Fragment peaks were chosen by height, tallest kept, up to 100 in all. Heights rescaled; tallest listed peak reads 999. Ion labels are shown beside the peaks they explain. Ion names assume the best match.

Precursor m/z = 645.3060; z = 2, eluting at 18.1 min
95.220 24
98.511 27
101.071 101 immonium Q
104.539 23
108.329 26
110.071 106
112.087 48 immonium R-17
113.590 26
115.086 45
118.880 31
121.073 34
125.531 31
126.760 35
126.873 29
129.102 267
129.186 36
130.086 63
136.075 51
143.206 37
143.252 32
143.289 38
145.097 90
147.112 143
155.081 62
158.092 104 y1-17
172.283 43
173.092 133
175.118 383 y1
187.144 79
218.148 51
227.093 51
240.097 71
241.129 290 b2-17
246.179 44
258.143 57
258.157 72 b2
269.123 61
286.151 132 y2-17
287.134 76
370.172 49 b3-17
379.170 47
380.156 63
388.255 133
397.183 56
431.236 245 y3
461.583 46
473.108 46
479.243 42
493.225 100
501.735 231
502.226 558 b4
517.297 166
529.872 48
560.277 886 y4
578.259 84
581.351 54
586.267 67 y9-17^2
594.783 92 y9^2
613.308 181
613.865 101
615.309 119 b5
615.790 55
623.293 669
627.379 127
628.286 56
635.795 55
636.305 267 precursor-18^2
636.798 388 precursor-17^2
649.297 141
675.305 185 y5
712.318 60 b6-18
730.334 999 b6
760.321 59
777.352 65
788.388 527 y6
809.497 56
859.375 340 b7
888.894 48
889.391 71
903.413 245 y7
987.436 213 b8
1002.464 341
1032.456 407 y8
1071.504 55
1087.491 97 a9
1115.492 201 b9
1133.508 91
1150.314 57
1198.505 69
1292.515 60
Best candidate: TREDLDEQQR
Probability: 0.99
Alternative assignments: none
Modified residues: none | Monoisotopic mass: 1288.6008 Da | Precursor mass error: -2.6 ppm | Matched intensity: 57% | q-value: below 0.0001 | Organism: Prevotella intermedia | Precursor neutral mass: 1288.597 Da

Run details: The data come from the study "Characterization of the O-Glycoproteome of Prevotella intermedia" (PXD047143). In terms of species, the sample is from Prevotella intermedia ATCC 25611 = DSM 20706. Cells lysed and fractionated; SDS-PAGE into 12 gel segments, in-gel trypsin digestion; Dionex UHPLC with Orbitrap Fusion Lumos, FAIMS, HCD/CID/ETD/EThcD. Experimental condition: strain: ATCC 25611. The proteins had been digested by trypsin. Data acquired on Orbitrap Fusion Lumos.